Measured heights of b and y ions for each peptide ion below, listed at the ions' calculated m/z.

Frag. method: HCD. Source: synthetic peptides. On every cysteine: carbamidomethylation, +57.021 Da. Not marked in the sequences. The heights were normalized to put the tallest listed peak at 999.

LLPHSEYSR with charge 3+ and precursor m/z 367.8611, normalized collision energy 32
175.119 130 y(1)
227.175 70 b(2)
262.151 30 y(2)
389.678 579 y(6)^2
425.214 130 y(3)
438.204 120 y(7)^2
554.257 160 y(4)
641.289 999 y(5)
778.348 210 y(6)

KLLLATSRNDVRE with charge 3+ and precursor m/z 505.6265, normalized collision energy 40
148.060 30 y(1)
242.186 50 b(2)
304.162 40 y(2)
355.270 30 b(3)
403.230 999 y(3)
438.220 20 y(7)^2
488.744 30 y(8)^2
518.257 20 y(4)
524.263 120 y(9)^2
580.805 230 y(10)^2
632.300 40 y(5)
637.347 470 y(11)^2
693.889 310 y(12)^2

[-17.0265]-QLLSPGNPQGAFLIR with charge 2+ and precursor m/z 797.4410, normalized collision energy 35
175.119 130 y(1)
225.123 10 b(2)
288.203 50 y(2)
338.207 90 b(3)
401.287 60 y(3)
425.239 110 b(4)
451.266 130 y(8)^2
548.355 80 y(4)
579.314 20 b(6)
585.325 190 y(11)^2
619.393 30 y(5)
628.841 20 y(12)^2
676.414 220 y(6)
804.473 70 y(7)
901.525 999 y(8)
1015.568 70 y(9)
1072.590 120 y(10)
1169.643 330 y(11)
1256.675 20 y(12)

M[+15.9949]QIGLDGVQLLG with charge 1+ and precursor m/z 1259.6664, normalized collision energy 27
276.101 330 b(2)
389.185 320 b(3)
430.266 140 y(4)
446.207 170 b(4)
559.291 240 b(5)
674.318 579 b(6)
731.339 110 b(7)
830.408 889 b(8)
958.466 699 b(9)
1071.550 999 b(10)
1184.634 709 b(11)

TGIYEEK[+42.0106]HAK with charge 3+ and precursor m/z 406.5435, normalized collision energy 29
147.113 230 y(1)
159.076 270 b(2)
218.150 150 y(2)
263.161 40 y(4)^2
272.160 60 b(3)
327.682 10 y(5)^2
355.209 320 y(3)
392.203 120 y(6)^2
435.224 20 b(4)
473.735 999 y(7)^2
525.314 260 y(4)
530.277 70 y(8)^2
558.788 170 y(9)^2
654.357 649 y(5)
783.400 719 y(6)
946.463 619 y(7)

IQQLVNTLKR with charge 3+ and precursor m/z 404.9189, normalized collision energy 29
175.119 300 y(1)
242.150 350 b(2)
259.176 50 y(4)^2
303.214 170 y(2)
316.198 210 y(5)^2
365.732 280 y(6)^2
370.208 120 b(3)
416.298 200 y(3)
422.274 210 y(7)^2
483.293 40 b(4)
486.303 80 y(8)^2
517.346 340 y(4)
550.333 40 y(9)^2
631.389 999 y(5)
730.457 709 y(6)
843.541 330 y(7)
971.600 30 y(8)

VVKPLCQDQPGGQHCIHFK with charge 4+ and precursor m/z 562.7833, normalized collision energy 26
147.113 40 y(1)
199.144 150 b(2)
294.181 50 y(2)
349.207 20 b(6)^2
394.194 120 y(10)^3
413.236 10 b(7)^2
470.750 40 b(8)^2
485.240 40 y(7)^2
513.751 20 y(8)^2
537.376 20 b(5)
542.261 80 y(9)^2
571.252 20 y(14)^3
590.788 909 y(10)^2
641.298 330 y(16)^3
654.817 40 y(11)^2
683.996 999 y(17)^3
697.407 20 b(6)
704.355 30 y(5)
712.330 150 y(12)^2
717.019 380 y(18)^3
776.360 90 y(13)^2
841.414 50 y(6)
856.375 50 y(14)^2
940.492 60 b(8)
961.443 200 y(16)^2
969.472 10 y(7)
1068.551 10 b(9)
1180.568 10 y(10)

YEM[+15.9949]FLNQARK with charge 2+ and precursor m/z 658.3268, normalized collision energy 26
147.113 120 y(1)
293.113 350 b(2)
303.214 90 y(2)
374.251 150 y(3)
440.149 460 b(3)
502.310 170 y(4)
512.274 999 y(8)^2
576.795 350 y(9)^2
585.274 140 b(9)^2
587.217 210 b(4)
616.353 739 y(5)
700.301 110 b(5)
729.437 539 y(6)
876.505 709 y(7)
1023.540 390 y(8)

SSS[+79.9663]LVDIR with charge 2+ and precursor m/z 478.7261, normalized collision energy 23
175.071 430 b(2)
175.119 150 y(1)
251.653 30 y(4)^2
288.203 759 y(2)
342.070 90 b(3)
391.694 10 y(6)^2
403.230 629 y(3)
435.210 120 y(7)^2
455.154 30 b(4)
502.298 999 y(4)
554.222 70 b(5)
615.382 320 y(5)
669.249 130 b(6)
782.381 490 y(6)

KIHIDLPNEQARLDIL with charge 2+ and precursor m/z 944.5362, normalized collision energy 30
242.186 30 b(2)
379.245 320 b(3)
492.329 240 b(4)
607.356 340 b(5)
629.398 40 y(5)
700.435 40 y(6)
708.391 50 b(12)^2
720.440 330 b(6)
764.933 40 b(13)^2
817.493 10 b(7)
822.447 360 b(14)^2
823.947 999 y(14)^2
828.494 70 y(7)
878.989 190 b(15)^2
880.489 120 y(15)^2
957.536 20 y(8)
1060.579 20 b(9)
1071.579 30 y(9)
1168.632 739 y(10)
1188.637 10 b(10)
1281.716 270 y(11)
1396.743 280 y(12)
1509.827 80 y(13)